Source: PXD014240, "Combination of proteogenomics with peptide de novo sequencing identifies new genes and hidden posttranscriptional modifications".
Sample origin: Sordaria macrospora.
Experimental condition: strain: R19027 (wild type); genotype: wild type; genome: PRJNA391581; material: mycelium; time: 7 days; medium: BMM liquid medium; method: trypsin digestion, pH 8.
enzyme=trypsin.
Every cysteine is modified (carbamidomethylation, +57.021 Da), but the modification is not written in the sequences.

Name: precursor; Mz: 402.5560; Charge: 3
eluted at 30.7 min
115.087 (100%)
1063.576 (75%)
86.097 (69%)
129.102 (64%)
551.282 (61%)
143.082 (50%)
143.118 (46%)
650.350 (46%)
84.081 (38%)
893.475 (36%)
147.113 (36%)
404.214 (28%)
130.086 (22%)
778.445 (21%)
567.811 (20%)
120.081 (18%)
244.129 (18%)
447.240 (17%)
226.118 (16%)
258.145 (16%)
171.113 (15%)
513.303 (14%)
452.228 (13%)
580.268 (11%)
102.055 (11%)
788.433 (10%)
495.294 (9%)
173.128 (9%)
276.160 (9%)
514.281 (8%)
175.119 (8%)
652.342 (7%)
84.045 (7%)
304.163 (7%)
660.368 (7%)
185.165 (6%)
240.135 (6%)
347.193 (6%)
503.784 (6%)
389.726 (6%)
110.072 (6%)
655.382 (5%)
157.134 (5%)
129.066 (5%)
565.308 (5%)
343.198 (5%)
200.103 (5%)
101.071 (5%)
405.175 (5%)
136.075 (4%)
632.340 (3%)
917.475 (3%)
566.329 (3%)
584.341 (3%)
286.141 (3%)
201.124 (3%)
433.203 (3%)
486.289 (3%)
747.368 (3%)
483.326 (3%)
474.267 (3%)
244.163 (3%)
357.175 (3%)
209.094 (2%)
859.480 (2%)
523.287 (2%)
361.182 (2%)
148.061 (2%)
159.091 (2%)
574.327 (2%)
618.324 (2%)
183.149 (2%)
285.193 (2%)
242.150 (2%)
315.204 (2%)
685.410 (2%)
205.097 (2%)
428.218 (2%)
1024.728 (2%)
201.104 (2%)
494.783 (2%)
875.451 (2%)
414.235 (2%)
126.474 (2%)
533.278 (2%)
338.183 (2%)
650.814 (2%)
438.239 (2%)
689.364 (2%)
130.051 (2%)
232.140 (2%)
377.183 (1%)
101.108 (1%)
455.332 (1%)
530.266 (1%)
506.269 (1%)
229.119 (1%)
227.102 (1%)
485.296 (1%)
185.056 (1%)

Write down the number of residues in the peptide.
The peptide is 12 residues long.

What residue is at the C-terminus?
K, that is, lysine.

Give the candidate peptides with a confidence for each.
{"AAGLDKVFGAEK": 0.99}

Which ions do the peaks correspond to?
115.087 a2 | 1063.576 y10 | 86.097 imm. L/I | 129.102 y1-H2O | 551.282 y5 | 143.082 b2 | 143.118 internal GL-CO | 650.350 y6 | 84.081 imm. K-NH3 | 893.475 y8 | 147.113 y1 | 404.214 y4 | 130.086 y1-NH3 | 778.445 y7 | 567.811 y11++ | 120.081 imm. F | 244.129 internal DK | 447.240 y8++ | 258.145 y2-H2O | 171.113 internal GL | 102.055 imm. E | 84.045 imm. E-H2O | 304.163 internal VFG | 347.193 y3 | 503.784 y9++ | 389.726 y7++ | 655.382 b7 | 129.066 internal AG | 343.198 internal DKV | 200.103 b3 | 101.071 internal AG-CO | 405.175 internal FGAE | 632.340 y6-H2O | 286.141 internal GLD | 201.124 internal LD-CO | 357.175 internal AGLD | 523.287 y10-H2O++ | 242.150 internal AGL | 205.097 internal FG | 428.218 b5 | 414.235 internal GLDK | 438.239 y8-H2O++ | 101.108 imm. K | 229.119 internal LD

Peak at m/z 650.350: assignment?
You are looking at y6 at m/z 650.350, which corresponds to the last 6 residues (VFGAEK), charge 1+.